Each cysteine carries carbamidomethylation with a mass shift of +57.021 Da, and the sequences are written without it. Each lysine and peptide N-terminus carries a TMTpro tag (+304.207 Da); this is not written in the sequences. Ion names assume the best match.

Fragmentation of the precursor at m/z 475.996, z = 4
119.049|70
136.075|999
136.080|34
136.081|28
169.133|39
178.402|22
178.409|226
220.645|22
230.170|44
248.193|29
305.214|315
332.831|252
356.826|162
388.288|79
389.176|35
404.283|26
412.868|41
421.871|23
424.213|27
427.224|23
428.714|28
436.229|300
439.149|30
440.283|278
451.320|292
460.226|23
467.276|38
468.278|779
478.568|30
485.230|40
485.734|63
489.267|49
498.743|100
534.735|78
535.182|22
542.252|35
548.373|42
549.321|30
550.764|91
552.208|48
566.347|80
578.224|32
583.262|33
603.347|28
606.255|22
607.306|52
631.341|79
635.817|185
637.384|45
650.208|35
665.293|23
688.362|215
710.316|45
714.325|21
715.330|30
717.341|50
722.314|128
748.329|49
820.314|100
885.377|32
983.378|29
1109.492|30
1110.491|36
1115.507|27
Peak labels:
immonium Y	136.075
tag ion	305.214
a1	440.283
y1	451.320
b1	468.278
y6-17^2	485.230
y7-17^2	542.252
y2-17	549.321
y7^2	550.764
y2	566.347
a2	603.347
y8^2	607.306
b2	631.341
y9^2	635.817
y3	637.384
b3	688.362
Leading candidate: YYGINDPVADK, carrying a calcium ion in place of two protons (+37.947 Da) at an undetermined site (strong)
From protein: Pre-mRNA-splicing factor RBM22 (RBM22, Q9NW64); Position in protein: 202-212

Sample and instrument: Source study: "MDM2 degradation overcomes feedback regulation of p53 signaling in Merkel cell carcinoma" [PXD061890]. The analysed material came from Homo sapiens. For digestion, trypsin was used. Spectra were recorded on Orbitrap Fusion Lumos using HCD fragmentation.